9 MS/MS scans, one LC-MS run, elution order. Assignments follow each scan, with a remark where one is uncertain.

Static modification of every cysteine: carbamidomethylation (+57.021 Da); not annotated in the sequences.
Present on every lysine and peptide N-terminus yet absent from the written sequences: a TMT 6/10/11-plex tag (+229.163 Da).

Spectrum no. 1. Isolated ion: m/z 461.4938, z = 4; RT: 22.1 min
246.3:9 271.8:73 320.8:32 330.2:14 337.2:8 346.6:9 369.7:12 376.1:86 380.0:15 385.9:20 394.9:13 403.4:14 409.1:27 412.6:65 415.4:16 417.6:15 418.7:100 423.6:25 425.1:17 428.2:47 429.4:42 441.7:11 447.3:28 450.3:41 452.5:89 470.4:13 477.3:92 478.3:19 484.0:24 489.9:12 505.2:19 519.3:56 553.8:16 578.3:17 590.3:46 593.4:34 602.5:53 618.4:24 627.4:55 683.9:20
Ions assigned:
- b8+++, 418.7
- y2, 477.3
- y1, 376.1
- b3-H3PO4++, 271.8
- b6++, 519.3
- b8++, 627.4
- y8++, 602.5
- y3, 590.3
- b3++, 320.8
- b8-H2O++, 618.4
- b9++, 683.9
- y2 isotope, 478.3
- b8-H3PO4++, 578.3
- y7++ or b7-H2O++, 553.8
- b6-H3PO4++, 470.4
- b5-H2O++, 441.7
- b6+++, 346.6
Possible identities:
  RSS[+79.9663]PYHSELTK (medium, 80%)
  RS[+79.9663]SPYHSELTK (very low, 15%)

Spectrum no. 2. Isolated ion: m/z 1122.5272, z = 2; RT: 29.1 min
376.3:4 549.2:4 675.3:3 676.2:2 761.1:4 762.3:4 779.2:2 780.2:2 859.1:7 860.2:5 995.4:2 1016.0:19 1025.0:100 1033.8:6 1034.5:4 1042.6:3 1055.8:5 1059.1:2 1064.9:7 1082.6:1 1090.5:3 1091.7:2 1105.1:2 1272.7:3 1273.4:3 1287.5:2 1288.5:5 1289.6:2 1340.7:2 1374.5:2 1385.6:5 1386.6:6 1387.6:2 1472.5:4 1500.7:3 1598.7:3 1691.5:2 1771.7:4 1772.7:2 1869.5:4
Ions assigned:
- b5, 859.1
- y1, 376.3
- b3-H3PO4, 549.2
- b5-H3PO4, 761.1
- y4, 675.3
- b7, 1273.4
- y9, 1500.7
- y8-H3PO4, 1287.5
- y4 isotope, 676.2
Possible identities:
  SYS[+79.9663]PDGKES[+79.9663]PSDK (medium, 70%)
  S[+79.9663]YSPDGKES[+79.9663]PSDK (very low, 15%)

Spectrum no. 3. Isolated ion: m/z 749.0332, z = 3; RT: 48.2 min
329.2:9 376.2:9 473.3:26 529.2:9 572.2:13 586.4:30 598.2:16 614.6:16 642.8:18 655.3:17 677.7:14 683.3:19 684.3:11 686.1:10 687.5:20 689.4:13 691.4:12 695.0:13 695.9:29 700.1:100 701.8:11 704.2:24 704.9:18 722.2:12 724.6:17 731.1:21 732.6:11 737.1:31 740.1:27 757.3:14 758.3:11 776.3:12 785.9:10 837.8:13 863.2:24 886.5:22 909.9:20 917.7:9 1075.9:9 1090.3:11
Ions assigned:
- b10-H3PO4++, 586.4
- y9, 863.2
- b5, 683.3
- b11-H3PO4++, 642.8
- a5, 655.3
- y12++, 614.6
- y7, 689.4
- y8, 776.3
- y11, 1090.3
- b5 isotope, 684.3
- b9-H3PO4++, 529.2
- b1, 329.2
Possible identities:
  VPVASPS[+79.9663]AHNISSSSGAPDR (medium, 75%)
  VPVAS[+79.9663]PSAHNISSSSGAPDR (very low, 10%)

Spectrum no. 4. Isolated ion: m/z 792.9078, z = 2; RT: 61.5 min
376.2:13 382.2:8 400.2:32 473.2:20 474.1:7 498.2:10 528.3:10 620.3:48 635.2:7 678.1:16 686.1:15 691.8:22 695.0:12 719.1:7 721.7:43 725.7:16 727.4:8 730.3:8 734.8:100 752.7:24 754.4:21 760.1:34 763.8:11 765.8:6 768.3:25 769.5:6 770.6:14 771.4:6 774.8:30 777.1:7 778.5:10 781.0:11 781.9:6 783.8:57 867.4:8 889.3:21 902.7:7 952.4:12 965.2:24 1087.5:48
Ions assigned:
- p-H2O++, 783.8
- y8, 1087.5
- y3, 620.3
- b2-H3PO4, 400.2
- b7, 965.2
- y6, 889.3
- y2, 473.2
- y1, 376.2
- b2, 498.2
- b7-H3PO4, 867.4
- y2 isotope, 474.1
Possible identities:
  TS[+79.9663]PTPGDFPK (fairly high, 90%)
  T[+79.9663]SPTPGDFPK (very low, 5%)

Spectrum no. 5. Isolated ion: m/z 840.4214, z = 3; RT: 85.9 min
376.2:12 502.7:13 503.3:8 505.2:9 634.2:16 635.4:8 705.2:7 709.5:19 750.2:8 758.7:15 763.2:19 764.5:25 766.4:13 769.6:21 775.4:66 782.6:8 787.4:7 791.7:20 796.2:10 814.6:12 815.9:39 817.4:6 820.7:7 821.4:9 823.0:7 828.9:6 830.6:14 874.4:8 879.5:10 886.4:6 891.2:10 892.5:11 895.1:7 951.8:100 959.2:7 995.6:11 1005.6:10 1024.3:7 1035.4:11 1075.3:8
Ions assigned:
- y4, 763.2
- b11-H3PO4++, 709.5
- y3, 634.2
- b11++, 758.7
- y6++ or b7-H2O++, 502.7
- y1, 376.2
- b12++, 814.6
- y5, 891.2
- y2, 505.2
- y7, 1075.3
- y5-NH3, 874.4
- b15-H3PO4++, 959.2
- b4-H2O, 705.2
- y15++, 1024.3
Possible identities:
  RSYSSPDIT[+79.9663]QALQEEEK (low, 60%)
  RSYSS[+79.9663]PDITQALQEEEK (very low, 25%)
  RSY[+79.9663]SSPDITQALQEEEK (very low, 5%)

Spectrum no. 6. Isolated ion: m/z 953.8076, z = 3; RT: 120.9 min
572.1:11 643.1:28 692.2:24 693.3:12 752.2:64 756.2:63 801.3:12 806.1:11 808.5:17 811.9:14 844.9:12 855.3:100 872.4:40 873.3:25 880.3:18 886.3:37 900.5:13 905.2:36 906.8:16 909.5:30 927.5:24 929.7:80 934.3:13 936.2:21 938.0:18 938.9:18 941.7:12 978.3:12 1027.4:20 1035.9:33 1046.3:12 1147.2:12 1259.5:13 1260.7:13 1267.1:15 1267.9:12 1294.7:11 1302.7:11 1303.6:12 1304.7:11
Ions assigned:
- y13++ or b9-H3PO4++, 752.2
- b11-H3PO4++, 872.4
- b14-H3PO4++, 1035.9
- y6, 692.2
- b13++, 1027.4
- b10-H3PO4++, 808.5
- y11, 1259.5
- y11 isotope, 1260.7
- b4, 900.5
- y6 isotope, 693.3
- b13-H3PO4++, 978.3
- y7, 806.1
Possible identities:
  LEAKES[+79.9663]CEDLQVLNPGSEFR (fairly high, 90%)

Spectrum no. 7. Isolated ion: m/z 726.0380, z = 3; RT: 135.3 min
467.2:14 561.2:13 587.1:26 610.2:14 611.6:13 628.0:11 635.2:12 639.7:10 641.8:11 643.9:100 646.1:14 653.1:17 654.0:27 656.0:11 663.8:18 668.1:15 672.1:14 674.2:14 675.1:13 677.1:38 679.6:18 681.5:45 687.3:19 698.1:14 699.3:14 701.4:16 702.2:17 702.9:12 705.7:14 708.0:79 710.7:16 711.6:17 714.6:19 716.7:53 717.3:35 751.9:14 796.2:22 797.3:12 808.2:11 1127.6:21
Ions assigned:
- b5, 796.2
- b10++, 702.2
- b10-H3PO4++, 653.1
- b4, 610.2
- y6, 674.2
- b6++, 467.2
- b11++, 751.9
- y5, 561.2
- b5 isotope, 797.3
- b12++, 808.2
- y12-H3PO4++, 641.8
Possible identities:
  VAPLWHSSS[+79.9663]EVLSLADR (very low, 35%)
  VAPLWHSS[+79.9663]SEVLSLADR (very low, 25%)
  VAPLWHS[+79.9663]SSEVLSLADR (very low, 25%)

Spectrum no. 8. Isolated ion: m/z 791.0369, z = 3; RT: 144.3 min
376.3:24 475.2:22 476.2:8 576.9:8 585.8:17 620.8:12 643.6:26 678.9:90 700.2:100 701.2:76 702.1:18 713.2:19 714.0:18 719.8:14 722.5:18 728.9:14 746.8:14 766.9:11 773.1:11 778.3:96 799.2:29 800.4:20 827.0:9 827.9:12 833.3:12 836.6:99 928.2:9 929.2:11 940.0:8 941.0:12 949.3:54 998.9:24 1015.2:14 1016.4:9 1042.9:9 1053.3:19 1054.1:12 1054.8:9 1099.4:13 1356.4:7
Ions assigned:
- y5, 700.2
- b13++, 836.6
- b12-H2O++ or b12-NH3++, 778.3
- b10++, 678.9
- b15++, 949.3
- y6, 799.2
- b9++, 643.6
- b11-H2O++, 713.2
- b11++, 722.5
- b8++, 585.8
- y8 or y17++, 1015.2
- b17++, 1099.4
- y13++, 766.9
- y7, 928.2
- b16++, 1042.9
- b15-H2O++, 940.0
- b10, 1356.4
Possible identities:
  LEVTS[+79.9663]DSEDASEVPEWLR (low, 45%)
  LEVT[+79.9663]SDSEDASEVPEWLR (very low, 25%)
  LEVTSDS[+79.9663]EDASEVPEWLR (very low, 20%)

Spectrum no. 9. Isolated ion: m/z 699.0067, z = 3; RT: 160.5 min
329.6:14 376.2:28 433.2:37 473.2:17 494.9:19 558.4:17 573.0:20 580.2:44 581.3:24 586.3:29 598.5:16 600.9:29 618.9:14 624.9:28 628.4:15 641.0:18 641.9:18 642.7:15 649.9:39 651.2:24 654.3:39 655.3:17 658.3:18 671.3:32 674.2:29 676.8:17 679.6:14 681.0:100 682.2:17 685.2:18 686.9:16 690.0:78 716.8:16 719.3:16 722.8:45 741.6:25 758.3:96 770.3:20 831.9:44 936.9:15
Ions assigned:
- b11++, 758.3
- b10++, 722.8
- b12++, 831.9
- y3, 580.2
- y2, 433.2
- y1, 376.2
- y4, 651.2
Possible identities:
  FES[+79.9663]EDDIDALAFGK (fairly high, 90%)

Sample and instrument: The biological source of the sample is Mus musculus. Urea lysis, reduction/alkylation, Lys-C/trypsin digestion, TMT16plex (heart, kidney) or TMT11plex (liver) labelling with pooled reference channel, Fe-NTA phosphopeptide enrichment; nanoLC on Orbitrap Eclipse/Lumos, SPS-MS3, FAIMS. Sample details: strain: Collaborative Cross strains (mixed in multiplex); material: liver; treatment: fasted 6 hours; extract: Fe-NTA phosphopeptide enrichment; multiplexed samples: male and female mice of 58 Collaborative Cross strains plus pooled reference. The protease used was trypsin. Fragmentation: CID. Fragment tolerance: 0.5 m/z.